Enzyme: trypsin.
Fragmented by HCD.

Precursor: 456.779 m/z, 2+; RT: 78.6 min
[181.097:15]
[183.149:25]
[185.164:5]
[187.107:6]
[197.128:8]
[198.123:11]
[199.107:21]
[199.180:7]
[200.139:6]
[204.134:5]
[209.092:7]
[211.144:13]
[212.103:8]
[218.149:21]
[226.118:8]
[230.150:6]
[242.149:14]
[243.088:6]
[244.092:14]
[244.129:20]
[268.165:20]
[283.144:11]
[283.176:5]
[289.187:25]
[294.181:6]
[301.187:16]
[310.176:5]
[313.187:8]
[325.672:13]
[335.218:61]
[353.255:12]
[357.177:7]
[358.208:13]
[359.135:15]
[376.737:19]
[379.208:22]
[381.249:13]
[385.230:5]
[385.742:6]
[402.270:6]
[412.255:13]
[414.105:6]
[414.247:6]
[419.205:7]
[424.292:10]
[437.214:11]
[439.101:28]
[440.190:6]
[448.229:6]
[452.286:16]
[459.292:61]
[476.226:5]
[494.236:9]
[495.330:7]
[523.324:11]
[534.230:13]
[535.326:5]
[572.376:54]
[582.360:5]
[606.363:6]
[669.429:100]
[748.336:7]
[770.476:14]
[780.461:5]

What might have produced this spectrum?
AATPLGLAAK [99%]

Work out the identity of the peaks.
181.10 int TP-H2O; 183.15 int PL-CO; 199.11 int TP; 200.14 y2-H2O; 211.14 int PL; 218.15 y2; 226.12 b3-H2O; 230.15 y5(2+); 242.15 int GLA; 244.13 b3; 268.17 int PLG; 289.19 y3; 313.19 int GLAA; 335.22 y7(2+); 376.74 y8-H2O(2+); 381.25 int PLGL; 385.74 y8(2+); 402.27 y4; 412.26 y9-H2O(2+); 452.29 int PLGLA; 459.29 y5; 523.32 int PLGLAA; 572.38 y6; 606.36 b7-H2O; 669.43 y7; 770.48 y8

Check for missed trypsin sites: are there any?
None present.

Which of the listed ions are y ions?
y2, y3, y4, y5, y6, y7 and y8.

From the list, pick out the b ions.
b3.

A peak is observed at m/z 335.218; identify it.
m/z: 335.218 | Ion: y7(2+) | Description: the last 7 residues (PLGLAAK), charge 2+